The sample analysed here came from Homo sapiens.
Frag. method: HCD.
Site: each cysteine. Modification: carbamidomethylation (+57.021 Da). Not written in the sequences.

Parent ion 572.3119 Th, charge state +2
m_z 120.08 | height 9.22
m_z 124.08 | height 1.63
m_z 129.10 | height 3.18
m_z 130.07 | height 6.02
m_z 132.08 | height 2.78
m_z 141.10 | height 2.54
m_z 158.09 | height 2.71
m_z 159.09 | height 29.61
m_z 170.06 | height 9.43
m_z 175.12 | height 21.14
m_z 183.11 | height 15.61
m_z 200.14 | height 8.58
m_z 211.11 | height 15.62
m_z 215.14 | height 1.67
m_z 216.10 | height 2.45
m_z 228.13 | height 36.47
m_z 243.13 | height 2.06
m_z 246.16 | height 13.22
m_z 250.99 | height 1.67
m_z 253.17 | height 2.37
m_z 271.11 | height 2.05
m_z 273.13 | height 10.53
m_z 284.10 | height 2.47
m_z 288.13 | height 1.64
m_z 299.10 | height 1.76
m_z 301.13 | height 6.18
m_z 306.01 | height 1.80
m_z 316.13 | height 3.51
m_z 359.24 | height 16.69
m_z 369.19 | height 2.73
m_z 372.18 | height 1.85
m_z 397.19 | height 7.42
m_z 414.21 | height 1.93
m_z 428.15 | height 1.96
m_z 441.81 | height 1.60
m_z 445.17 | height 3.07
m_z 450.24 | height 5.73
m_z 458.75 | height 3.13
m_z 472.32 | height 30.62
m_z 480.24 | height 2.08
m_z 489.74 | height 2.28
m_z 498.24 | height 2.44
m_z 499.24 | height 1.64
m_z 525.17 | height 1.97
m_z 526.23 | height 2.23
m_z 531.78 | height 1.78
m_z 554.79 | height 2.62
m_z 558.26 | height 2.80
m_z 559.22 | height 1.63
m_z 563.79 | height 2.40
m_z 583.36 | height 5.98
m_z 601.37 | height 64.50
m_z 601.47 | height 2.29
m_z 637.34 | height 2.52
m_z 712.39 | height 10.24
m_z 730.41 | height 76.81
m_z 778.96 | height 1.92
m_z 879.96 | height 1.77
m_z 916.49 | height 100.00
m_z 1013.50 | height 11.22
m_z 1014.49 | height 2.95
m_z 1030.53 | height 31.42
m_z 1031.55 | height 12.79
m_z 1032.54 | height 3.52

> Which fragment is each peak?
175.12 = y1 +R, 246.16 = y2 +A, 359.24 = y3 +L, 472.32 = y4 +L, 601.37 = y5 +E, 730.41 = y6 +E, 916.49 = y7 +W, 458.75 = y7 2+, 1030.53 = y8 +N, 228.13 = b2 +IN, 414.21 = b3 +W, 158.09 = y1-NH3, 583.36 = y5-H2O, 712.39 = y6-H2O, 450.24 = y7-NH3 2+, 1013.50 = y8-NH3, 211.11 = b2-NH3, 397.19 = b3-NH3, 526.23 = b4-NH3, 200.14 = a2, 563.79 = prec-NH3 2+, 215.14 = internal EL-CO, 243.13 = internal EL, 273.13 = internal NW-CO, 288.13 = internal WE-CO, 301.13 = internal NW, 316.13 = internal WE, 372.18 = internal EEL, 445.17 = internal WEE, 558.26 = internal WEEL, 159.09 = imm W

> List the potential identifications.
1) INWEELLAR [99%]